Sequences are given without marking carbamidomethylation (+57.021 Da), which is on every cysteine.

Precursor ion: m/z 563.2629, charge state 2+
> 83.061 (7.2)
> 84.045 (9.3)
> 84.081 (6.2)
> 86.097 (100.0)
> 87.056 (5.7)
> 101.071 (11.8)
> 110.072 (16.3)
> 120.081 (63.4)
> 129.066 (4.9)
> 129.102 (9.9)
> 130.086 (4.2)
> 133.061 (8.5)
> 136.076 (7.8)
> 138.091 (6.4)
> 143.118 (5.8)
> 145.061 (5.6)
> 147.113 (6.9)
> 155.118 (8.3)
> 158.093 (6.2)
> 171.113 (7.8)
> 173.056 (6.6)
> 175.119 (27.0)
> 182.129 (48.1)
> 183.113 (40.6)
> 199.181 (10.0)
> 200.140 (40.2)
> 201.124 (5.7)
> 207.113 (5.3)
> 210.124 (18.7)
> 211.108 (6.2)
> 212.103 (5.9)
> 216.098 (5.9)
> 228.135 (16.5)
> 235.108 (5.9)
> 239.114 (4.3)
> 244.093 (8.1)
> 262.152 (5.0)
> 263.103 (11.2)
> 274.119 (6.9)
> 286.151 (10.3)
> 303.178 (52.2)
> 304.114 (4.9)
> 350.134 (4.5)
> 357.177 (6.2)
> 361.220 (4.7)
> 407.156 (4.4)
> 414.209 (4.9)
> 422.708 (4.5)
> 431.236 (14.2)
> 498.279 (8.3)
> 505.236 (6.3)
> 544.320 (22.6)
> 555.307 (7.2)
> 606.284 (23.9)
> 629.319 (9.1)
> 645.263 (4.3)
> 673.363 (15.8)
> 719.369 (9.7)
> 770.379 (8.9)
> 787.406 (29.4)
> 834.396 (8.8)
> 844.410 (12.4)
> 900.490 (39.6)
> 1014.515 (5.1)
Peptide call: GSFDITSDQR
ID confidence: confident, 99%
Calculated mass: 1124.5098 Da | Precursor mass error: +1.3 ppm | Share of listed intensity explained: 39% | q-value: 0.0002 | Stretches of unproven order: G1-S2, S7-D8
Peak assignments: 84.045 [immonium Q-NH3], 86.097 [immonium L/I], 101.071 [immonium Q], 120.081 [immonium F], 145.061 [b2], 158.093 [y1-NH3], 175.119 [y1], 274.119 [b3-H2O], 286.151 [y2-NH3], 303.178 [y2], 304.114 [TSD internal], 350.134 [SFD internal], 407.156 [b4], 505.236 [y4], 606.284 [y5], 719.369 [y6], 834.396 [y7]

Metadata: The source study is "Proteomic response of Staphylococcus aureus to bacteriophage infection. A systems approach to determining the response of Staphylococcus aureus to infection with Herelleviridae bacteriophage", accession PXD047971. The sample originates from Staphylococcus aureus. Recorded for this sample: strain: SA191REV (sequence type 239); material: cells; medium: LB. Enzymatic digestion was performed using trypsin. Recorded on Q Exactive HF.